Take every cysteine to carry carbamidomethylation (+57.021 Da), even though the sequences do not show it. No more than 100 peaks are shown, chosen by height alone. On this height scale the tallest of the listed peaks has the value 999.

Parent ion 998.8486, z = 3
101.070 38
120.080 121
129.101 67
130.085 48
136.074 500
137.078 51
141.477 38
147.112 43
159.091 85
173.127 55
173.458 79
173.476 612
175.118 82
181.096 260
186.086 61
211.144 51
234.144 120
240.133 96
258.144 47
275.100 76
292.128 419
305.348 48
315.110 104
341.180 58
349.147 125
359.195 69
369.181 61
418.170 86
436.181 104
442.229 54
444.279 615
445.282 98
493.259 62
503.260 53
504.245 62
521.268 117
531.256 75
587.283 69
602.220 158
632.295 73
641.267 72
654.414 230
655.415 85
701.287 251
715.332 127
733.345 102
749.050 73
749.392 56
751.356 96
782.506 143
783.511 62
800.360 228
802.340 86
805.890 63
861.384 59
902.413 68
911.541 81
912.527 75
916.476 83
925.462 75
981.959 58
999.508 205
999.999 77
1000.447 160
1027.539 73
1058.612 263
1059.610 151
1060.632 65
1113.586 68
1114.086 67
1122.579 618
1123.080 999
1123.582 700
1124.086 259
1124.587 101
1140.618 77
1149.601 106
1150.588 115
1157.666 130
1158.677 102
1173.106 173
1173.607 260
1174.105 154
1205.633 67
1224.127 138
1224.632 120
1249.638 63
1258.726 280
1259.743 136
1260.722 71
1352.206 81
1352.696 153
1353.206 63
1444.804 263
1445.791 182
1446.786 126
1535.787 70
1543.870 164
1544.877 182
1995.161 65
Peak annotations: 147.112 y1, 234.144 y2, 444.279 y4, 654.414 y6, 782.506 y7, 911.541 y8, 1058.612 y9, 1157.666 y10, 1258.726 y11, 1444.804 y12, 1543.870 y13, 1122.579 y20++, 1173.106 y21++, 1352.206 y25++, 292.128 b2, 349.147 b3, 436.181 b4, 751.356 b7, 129.101 y1-H2O, 130.085 y1-NH3, 1113.586 y20-H2O++, 275.100 b2-NH3, 418.170 b4-H2O, 531.256 b5-H2O, 632.295 b6-H2O, 733.345 b7-H2O, 186.086 internal-QG, 211.144 internal-PI, 240.133 internal-EK-H2O, 258.144 internal-EK, 315.110 internal-PGC, 602.220 internal-PGCSEA, 101.070 Q immonium, 120.080 F immonium, 136.074 Y immonium, 159.091 W immonium, 137.078 Y immonium isotope, 445.282 y4 isotope, 655.415 y6 isotope, 783.511 y7 isotope, 1059.610 y9 isotope, 1114.086 y20-H2O++ isotope, 1123.080 y20++ isotope, 1123.582 y20++ 2nd isotope, 1124.086 y20++ 3rd isotope, 1158.677 y10 isotope, 1173.607 y21++ isotope, 1174.105 y21++ 2nd isotope, 1352.696 y25++ isotope, 1353.206 y25++ 2nd isotope, 1544.877 y13 isotope
Call: YQGSLTTPGCSEAVVWTVFEKPIPLSK
Chance of being right: 99%
Monoisotopic mass: 2993.5208 Da | Backbone bonds with an ion: 16 of 26 | Protein: Dehydrogenase/reductase SDR family member 11 (ROHU_034225, A0A498L696) | Location: 292-318 | Protein's organism: Labeo rohita | Order not fixed by the main ion series: Y1-Q2, L5-T6, P8-V14, P22-I23, P24-L25

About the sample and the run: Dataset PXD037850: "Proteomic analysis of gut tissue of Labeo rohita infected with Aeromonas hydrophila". The sample material stems from Labeo rohita. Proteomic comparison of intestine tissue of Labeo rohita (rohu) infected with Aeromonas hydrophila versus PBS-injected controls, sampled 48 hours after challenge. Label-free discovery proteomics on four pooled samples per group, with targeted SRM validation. The sample: material: intestine tissue; treatment: vehicle (PBS injection); time: 48 hours post infection. The protease used was trypsin. Acquisition: HCD on Orbitrap Fusion.